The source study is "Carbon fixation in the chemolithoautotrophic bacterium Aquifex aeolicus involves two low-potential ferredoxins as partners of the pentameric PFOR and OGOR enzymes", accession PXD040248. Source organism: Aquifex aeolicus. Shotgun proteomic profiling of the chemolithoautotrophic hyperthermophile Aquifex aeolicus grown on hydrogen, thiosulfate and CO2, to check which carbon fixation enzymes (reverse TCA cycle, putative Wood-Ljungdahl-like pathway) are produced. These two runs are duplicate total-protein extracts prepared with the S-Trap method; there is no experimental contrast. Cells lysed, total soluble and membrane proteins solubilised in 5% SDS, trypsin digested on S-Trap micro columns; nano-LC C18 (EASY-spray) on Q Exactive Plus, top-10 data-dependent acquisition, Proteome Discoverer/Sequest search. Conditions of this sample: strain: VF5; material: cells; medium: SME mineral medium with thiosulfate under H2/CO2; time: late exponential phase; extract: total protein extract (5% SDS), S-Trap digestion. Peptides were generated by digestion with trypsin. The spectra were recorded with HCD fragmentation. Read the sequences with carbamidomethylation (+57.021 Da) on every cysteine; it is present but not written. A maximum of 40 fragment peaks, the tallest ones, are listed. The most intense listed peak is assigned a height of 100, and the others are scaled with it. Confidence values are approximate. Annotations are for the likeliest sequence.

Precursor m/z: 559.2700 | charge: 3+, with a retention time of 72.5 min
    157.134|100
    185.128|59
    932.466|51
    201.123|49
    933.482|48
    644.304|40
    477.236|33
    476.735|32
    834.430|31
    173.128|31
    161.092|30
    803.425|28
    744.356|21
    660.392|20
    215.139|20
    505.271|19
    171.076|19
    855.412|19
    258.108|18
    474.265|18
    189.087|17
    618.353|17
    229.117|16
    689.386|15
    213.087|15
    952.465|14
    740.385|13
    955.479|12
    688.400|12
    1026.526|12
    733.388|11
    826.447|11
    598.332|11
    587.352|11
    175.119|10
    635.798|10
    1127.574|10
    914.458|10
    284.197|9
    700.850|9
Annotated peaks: 505.27 y4 | 618.35 y5 +L | 689.39 y6 +A | 826.45 y7 +H | 955.48 y8 +E | 1026.53 y9 +A | 1127.57 y10 +T | 644.30 y11²⁺ +C | 700.85 y12²⁺ +I | 744.36 y13²⁺ +S | 189.09 b2 +ST | 635.80 y11-NH3²⁺ | 171.08 b2-H2O | 258.11 b3-H2O | 161.09 a2
Likeliest peptide: STSICTAEHALETQK
Estimated confidence: firm
PTMs: only the fixed ones
Formula: C68H114N20O27S
Theoretical neutral mass: 1674.7883 Da
Error: -0.1 ppm
Cleavages seen: 10 of 14
From protein: Sulfide-quinone reductase (sqr, O67931)
Location: 120-134
Species: Aquifex aeolicus
Neutral mass: 1674.788 Da